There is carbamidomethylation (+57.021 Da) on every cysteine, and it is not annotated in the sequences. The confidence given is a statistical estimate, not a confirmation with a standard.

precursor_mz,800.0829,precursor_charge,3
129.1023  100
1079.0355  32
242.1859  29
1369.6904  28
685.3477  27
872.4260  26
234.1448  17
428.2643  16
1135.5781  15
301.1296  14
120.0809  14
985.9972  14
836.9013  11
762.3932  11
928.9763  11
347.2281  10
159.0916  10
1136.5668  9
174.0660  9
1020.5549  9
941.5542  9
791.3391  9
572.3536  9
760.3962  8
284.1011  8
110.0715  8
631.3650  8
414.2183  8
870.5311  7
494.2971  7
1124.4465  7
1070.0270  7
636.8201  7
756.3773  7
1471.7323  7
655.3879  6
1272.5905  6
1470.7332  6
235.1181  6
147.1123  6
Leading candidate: LKWNLAAMTPHDFIEHFLSK
Match probability: 99%
Formula: C113H168N28O28S; Bonds covered: 16 of 19; Organism: Homo sapiens; Order not shown by the fragments: A7-M8, F13-I14, E15-H16
Fragment annotation:
- 110.0715: immonium H
- 120.0809: immonium F
- 129.1023: y1-H2O
- 147.1123: y1
- 159.0916: immonium W
- 234.1448: y2
- 235.1181: internal-PH
- 242.1859: b2
- 301.1296: internal-WN
- 347.2281: y3
- 428.2643: b3
- 494.2971: y4
- 636.8201: y10(2+)
- 655.3879: b5
- 685.3477: y11(2+)
- 760.3962: y6
- 762.3932: y19(3+)
- 836.9013: y14(2+)
- 872.4260: y15(2+)
- 928.9763: y16(2+)
- 985.9972: y17(2+)
- 1020.5549: y8
- 1070.0270: y18-H2O(2+)
- 1079.0355: y18(2+)
- 1135.5781: y9
- 1369.6904: y11
- 1470.7332: y12
- 1471.7323: y12+i

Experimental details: Sampled organism(s): Homo sapiens. Digestion protease: trypsin. Fragmentation was carried out by HCD.